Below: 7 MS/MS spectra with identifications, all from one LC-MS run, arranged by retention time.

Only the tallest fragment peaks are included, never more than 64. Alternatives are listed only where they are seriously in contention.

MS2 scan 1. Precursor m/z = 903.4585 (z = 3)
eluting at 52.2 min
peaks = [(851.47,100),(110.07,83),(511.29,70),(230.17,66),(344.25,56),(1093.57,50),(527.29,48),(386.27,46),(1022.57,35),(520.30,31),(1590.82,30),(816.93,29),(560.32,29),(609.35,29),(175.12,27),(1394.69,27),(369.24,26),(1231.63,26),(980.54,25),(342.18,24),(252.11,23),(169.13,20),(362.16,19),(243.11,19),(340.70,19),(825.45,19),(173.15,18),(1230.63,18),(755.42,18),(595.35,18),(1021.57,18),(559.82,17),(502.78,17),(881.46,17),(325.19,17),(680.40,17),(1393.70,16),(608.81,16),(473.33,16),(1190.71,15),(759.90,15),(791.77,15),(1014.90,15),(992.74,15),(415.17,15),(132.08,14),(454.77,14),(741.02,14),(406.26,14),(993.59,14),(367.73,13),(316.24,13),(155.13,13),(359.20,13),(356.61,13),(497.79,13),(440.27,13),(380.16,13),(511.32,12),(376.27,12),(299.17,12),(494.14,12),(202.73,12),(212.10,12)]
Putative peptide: (tmt)-RPAGS(ph)VQNPVYHNQPLNPAPSR (secure, 99%)
Mods: a TMT 6/10/11-plex tag on the N-terminus and phosphorylation on S5; Explained intensity: 50%; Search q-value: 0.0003; Protein's organism: Homo sapiens
Fragment matches:
110.07,H immonium
175.12,y(1)
230.17,cleaved tag
325.19,int. PLN
340.70,b(5)-H3PO4++
342.18,y(3)-NH3
359.20,y(3)
386.27,b(1)
415.17,int. YHN
511.29,b(8)-H3PO4++
527.29,y(5)
559.82,b(9)-H3PO4++
608.81,b(9)++
609.35,b(10)-H3PO4++
680.40,b(5)-H3PO4
851.47,y(8)
1021.57,b(8)-H3PO4
1093.57,y(10)
1230.63,y(11)
1231.63,y(11) isotope
1393.70,y(12)
1394.69,y(12) isotope

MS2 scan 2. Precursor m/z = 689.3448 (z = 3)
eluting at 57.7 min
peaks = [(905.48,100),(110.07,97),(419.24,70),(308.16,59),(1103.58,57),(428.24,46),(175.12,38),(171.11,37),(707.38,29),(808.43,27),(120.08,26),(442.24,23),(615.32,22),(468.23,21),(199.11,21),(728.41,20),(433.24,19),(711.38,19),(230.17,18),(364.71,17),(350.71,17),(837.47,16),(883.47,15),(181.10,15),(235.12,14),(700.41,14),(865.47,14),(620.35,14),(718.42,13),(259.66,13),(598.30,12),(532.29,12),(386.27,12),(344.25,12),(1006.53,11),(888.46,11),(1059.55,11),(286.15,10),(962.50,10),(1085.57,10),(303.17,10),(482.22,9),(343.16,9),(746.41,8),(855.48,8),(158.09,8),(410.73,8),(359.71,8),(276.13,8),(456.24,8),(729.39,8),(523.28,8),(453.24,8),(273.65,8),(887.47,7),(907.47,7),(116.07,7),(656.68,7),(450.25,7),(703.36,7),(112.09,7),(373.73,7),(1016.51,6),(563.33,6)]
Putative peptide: (tmt)-RC(cam)S(ph)LHPTPTSGLFQR (secure, 99%)
Mods: a TMT 6/10/11-plex tag on the N-terminus, carbamidomethylation on C2 and phosphorylation on S3; Explained intensity: 68%; Protein's organism: Homo sapiens
Fragment matches:
110.07,H immonium
112.09,R-NH3 immonium
120.08,F immonium
158.09,y(1)-NH3
171.11,int. GL
175.12,y(1)
181.10,int. PT-H2O
199.11,int. PT
230.17,cleaved tag
235.12,int. HP
273.65,b(2)++
276.13,int. FQ
286.15,y(2)-NH3
303.17,y(2)
308.16,b(3)-H3PO4++
343.16,int. PTSG
364.71,b(4)-H3PO4++
386.27,b(1)
433.24,b(5)-H3PO4++
450.25,y(3)
453.24,y(8)++
456.24,int. PTSGL
482.22,b(5)++
532.29,b(7)-H3PO4++
563.33,y(4)
615.32,b(3)-H3PO4
620.35,y(5)
656.68,precursor-H3PO4+++
703.36,b(11)-H3PO4++
707.38,y(6)
728.41,b(4)-H3PO4
808.43,y(7)
865.47,b(5)-H3PO4
887.47,y(8)-H2O
888.46,y(8)-NH3
905.48,y(8)
1006.53,y(9)
1085.57,y(10)-H2O
1103.58,y(10)

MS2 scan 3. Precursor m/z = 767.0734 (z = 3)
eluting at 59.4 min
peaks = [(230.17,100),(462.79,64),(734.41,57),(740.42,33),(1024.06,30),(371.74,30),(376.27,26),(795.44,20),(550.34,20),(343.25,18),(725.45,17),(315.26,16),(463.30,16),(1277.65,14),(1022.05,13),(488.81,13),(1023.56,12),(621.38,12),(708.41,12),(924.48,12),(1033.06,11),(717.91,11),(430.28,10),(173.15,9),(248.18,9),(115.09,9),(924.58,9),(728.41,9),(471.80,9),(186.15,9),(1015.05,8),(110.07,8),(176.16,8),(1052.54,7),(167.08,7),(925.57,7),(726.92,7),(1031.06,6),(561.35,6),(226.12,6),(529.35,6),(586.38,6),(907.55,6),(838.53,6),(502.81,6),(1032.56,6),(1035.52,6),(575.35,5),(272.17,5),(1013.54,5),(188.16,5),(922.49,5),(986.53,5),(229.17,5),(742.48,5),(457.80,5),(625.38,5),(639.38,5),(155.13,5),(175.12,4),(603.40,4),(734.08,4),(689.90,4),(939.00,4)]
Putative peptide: (tmt)-ISVGRLS(ph)PQQESSASSK(tmt) (secure, 99%)
Mods: a TMT 6/10/11-plex tag on the N-terminus, phosphorylation on S7 and a TMT 6/10/11-plex tag on K17; Explained intensity: 61%; Protein's organism: Homo sapiens
Fragment matches:
226.12,int. PQ
230.17,cleaved tag
315.26,a(1)
343.25,b(1)
371.74,b(5)++
376.27,y(1)
430.28,b(2)
462.79,b(7)-H3PO4++
463.30,y(2)
529.35,b(3)
550.34,y(3)
575.35,b(9)-H3PO4++
586.38,b(4)
621.38,y(4)
639.38,b(10)-H3PO4++
708.41,y(5)
725.45,b(5)-NH3
734.41,precursor-H3PO4+++
742.48,b(5)
795.44,y(6)
838.53,b(6)-NH3
924.48,y(7)
924.58,b(7)-H3PO4
1035.52,y(8)-NH3
1052.54,y(8)
1277.65,y(10)

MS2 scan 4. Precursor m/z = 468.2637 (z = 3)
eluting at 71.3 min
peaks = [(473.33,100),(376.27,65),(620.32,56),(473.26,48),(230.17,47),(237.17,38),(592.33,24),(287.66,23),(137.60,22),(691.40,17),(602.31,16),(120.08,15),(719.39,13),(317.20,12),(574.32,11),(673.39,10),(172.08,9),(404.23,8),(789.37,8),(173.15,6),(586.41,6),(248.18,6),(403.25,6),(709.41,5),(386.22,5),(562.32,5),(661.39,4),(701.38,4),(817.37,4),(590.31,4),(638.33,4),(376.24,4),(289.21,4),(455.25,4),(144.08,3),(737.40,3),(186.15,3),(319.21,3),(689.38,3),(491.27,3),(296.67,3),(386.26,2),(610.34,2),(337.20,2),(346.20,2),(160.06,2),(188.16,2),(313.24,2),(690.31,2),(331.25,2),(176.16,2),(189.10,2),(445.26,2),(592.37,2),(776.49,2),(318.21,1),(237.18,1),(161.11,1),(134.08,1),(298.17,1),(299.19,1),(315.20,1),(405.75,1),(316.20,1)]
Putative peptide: (tmt)-SSS(ph)FVLPK(tmt) (secure, 98%)
Mods: a TMT 6/10/11-plex tag on the N-terminus, phosphorylation on S3 and a TMT 6/10/11-plex tag on K8; Explained intensity: 65%; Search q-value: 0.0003; Protein's organism: Homo sapiens
Fragment matches:
120.08,F immonium
230.17,cleaved tag
237.17,y(2)++
289.21,a(1)
317.20,b(1)
376.24,a(2)
376.27,y(1)
386.22,b(2)-H2O
404.23,b(2)
473.26,b(3)-H3PO4
473.33,y(2)
491.27,y(6)-H2O++
586.41,y(3)
620.32,b(4)-H3PO4
719.39,b(5)-H3PO4
789.37,a(5)
817.37,b(5)

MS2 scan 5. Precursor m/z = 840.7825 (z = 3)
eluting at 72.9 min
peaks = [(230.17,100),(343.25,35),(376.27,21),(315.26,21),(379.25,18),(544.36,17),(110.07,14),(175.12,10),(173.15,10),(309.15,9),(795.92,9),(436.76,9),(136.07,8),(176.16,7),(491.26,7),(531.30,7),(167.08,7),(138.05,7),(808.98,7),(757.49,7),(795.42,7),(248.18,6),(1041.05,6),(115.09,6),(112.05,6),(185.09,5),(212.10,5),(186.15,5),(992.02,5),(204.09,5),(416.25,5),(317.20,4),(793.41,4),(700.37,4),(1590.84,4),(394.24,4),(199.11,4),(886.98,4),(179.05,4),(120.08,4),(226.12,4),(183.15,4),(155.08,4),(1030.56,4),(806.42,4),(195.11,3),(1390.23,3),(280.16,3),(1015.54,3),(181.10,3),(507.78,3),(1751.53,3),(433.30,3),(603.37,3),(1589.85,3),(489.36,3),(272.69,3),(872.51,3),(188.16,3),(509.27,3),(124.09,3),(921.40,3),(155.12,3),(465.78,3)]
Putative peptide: (tmt)-LPPNLS(ph)PTIEYNDGRPAK(tmt) (probable, 90%)
Mods: a TMT 6/10/11-plex tag on the N-terminus, phosphorylation on S6 and a TMT 6/10/11-plex tag on K18; Explained intensity: 55%; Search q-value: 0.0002; Protein's organism: Homo sapiens
Fragment matches:
136.07,Y immonium
230.17,cleaved tag
272.69,y(3)++
309.15,int. PPN
315.26,a(1)
343.25,b(1)
376.27,y(1)
379.25,y(5)++
436.76,y(6)++
544.36,y(3)
757.49,y(5)
795.42,y(12)++
795.92,y(12)++ isotope
872.51,y(6)
992.02,y(16)-H3PO4++
1589.85,y(12)
1590.84,y(12) isotope

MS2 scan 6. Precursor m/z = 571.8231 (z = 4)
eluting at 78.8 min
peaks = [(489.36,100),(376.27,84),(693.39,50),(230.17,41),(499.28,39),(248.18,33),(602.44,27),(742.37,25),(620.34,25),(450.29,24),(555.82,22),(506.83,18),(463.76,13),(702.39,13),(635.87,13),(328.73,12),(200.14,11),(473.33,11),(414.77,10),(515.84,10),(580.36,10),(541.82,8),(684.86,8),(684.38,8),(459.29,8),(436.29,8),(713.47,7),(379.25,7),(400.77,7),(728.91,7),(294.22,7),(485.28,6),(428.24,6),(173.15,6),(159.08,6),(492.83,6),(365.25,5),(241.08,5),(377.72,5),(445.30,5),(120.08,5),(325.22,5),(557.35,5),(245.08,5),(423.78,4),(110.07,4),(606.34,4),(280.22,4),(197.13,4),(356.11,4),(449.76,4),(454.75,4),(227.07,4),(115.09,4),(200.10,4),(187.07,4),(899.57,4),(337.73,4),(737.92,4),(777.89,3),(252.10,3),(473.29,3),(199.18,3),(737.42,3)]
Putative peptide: (tmt)-K(tmt)S(ph)TAALEEDAQILK(tmt) (probable, 90%) or (tmt)-K(tmt)ST(ph)AALEEDAQILK(tmt) (outside chance, 10%)
Mods: a TMT 6/10/11-plex tag on the N-terminus, a TMT 6/10/11-plex tag on K1, phosphorylation on S2 and a TMT 6/10/11-plex tag on K14; Explained intensity: 72%; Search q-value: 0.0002
Fragment matches for the first candidate:
159.08,int. DA-CO
187.07,int. DA
200.10,int. AQ
227.07,int. ED-H2O
230.17,cleaved tag
245.08,int. ED
294.22,b(1)++
328.73,b(2)-H3PO4++
376.27,y(1)
377.72,b(2)++
379.25,b(3)-H3PO4++
414.77,b(4)-H3PO4++
428.24,b(3)++
450.29,b(5)-H3PO4++
454.75,b(4)-H2O++
463.76,b(4)++
489.36,y(2)
499.28,b(5)++
506.83,b(6)-H3PO4++
555.82,b(6)++
602.44,y(3)
620.34,b(7)++
635.87,b(8)-H3PO4++
684.86,b(8)++
693.39,b(9)-H3PO4++
713.47,y(4)-NH3
728.91,b(10)-H3PO4++
742.37,b(9)++
777.89,b(10)++
899.57,b(5)-H3PO4

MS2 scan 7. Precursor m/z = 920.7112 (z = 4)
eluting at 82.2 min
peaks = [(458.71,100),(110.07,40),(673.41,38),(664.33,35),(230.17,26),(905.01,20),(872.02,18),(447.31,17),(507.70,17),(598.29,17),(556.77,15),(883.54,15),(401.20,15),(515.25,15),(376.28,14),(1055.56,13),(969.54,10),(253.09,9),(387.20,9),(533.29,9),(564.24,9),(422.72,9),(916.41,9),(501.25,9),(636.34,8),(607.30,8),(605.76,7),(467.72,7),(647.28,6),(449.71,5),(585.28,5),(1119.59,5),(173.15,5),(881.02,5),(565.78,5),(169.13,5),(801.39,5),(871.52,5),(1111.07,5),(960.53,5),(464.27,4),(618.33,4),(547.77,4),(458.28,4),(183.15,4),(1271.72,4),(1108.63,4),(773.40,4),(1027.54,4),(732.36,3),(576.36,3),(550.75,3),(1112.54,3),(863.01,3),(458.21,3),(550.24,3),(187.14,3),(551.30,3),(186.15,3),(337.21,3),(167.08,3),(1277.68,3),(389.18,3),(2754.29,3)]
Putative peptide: (tmt)-SFS(ph)MHDLTTIQGDEPVGQRPYQPLPEAK(tmt) (probable, 90%) or (tmt)-S(ph)FSMHDLTTIQGDEPVGQRPYQPLPEAK(tmt) (outside chance, 5%)
Mods: a TMT 6/10/11-plex tag on the N-terminus, phosphorylation on S3 and a TMT 6/10/11-plex tag on K28; Explained intensity: 70%; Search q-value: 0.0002; Protein's organism: Homo sapiens
Fragment matches for the first candidate:
110.07,H immonium
230.17,cleaved tag
253.09,int. HD
337.21,y(4)++
376.28,y(1)
389.18,int. PYQ
401.20,b(5)-H3PO4++
447.31,y(2)
458.71,b(6)-H3PO4++
464.27,b(2)
507.70,b(6)++
515.25,b(7)-H3PO4++
533.29,b(3)-H3PO4
564.24,b(7)++
565.78,b(8)-H3PO4++
576.36,y(3)
605.76,b(8)-H2O++
664.33,b(4)-H3PO4
673.41,y(4)
801.39,b(5)-H3PO4
883.54,y(6)
905.01,y(14)++
916.41,b(6)-H3PO4
960.53,y(15)-H2O++
969.54,y(15)++
1055.56,y(17)++
1111.07,y(18)-NH3++
1119.59,y(18)++
1271.72,y(9)

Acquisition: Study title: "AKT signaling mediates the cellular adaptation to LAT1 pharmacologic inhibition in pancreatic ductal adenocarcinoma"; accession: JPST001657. Sample organism: Homo sapiens. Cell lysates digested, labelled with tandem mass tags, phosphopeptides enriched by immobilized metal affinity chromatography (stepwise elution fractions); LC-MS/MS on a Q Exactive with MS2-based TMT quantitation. For digestion, trypsin was used. Measurements were performed with Q Exactive as the instrument.